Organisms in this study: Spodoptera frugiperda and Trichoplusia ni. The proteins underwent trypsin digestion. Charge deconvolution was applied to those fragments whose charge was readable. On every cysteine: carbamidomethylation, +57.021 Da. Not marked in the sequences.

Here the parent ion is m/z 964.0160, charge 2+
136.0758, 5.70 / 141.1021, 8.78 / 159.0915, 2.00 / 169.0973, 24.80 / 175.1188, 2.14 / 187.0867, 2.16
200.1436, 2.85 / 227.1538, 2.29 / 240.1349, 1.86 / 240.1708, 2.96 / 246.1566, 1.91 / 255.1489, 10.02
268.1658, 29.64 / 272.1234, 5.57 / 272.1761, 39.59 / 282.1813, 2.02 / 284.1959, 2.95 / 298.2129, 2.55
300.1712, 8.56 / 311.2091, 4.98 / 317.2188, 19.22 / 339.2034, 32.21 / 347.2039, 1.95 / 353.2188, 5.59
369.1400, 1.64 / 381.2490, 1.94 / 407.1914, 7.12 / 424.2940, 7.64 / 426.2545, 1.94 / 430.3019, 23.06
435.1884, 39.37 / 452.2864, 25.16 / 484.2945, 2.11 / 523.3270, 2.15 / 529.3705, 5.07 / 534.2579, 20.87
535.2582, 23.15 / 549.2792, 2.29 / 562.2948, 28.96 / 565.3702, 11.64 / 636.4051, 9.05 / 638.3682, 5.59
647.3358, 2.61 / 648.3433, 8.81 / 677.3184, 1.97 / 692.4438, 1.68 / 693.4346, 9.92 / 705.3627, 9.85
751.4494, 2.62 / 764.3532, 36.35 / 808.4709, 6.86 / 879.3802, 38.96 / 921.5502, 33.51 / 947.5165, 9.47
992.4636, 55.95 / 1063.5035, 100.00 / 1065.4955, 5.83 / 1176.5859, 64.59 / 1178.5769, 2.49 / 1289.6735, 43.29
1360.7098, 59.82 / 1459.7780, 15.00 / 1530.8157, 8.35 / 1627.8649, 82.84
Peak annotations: 141.10 internal PA-CO, 159.09 imm(W), 169.10 internal PA, 175.12 y1, 246.16 y2, 268.17 internal PAV, 272.18 a2, 282.18 internal IPA, 284.20 internal VAL, 298.21 internal ALL, 300.17 b2, 339.20 internal PAVA, 347.20 y3, 381.25 internal IPAV, 452.29 internal PAVAL, 562.29 y5, 565.37 internal PAVALL, 638.37 b6, 677.32 y6, 751.45 b7, 764.35 y7, 879.38 y8, 992.46 y9, 1063.50 y10, 1176.59 y11, 1289.67 y12, 1360.71 y13, 1459.78 y14, 1530.82 y15, 1627.86 y16
Best candidate: WIPAVALLALDSDSQTAR
Est. probability: 0.99
Other candidates: none close
Modifications: none; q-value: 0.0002; Source protein: Uncharacterized protein LOC113496305 (LOC113496305, A0A7E5VSC8); Taxon: Trichoplusia ni; Measured neutral mass: 1926.017 Da; Residues whose order the peaks leave open: W1-I2, S14-Q15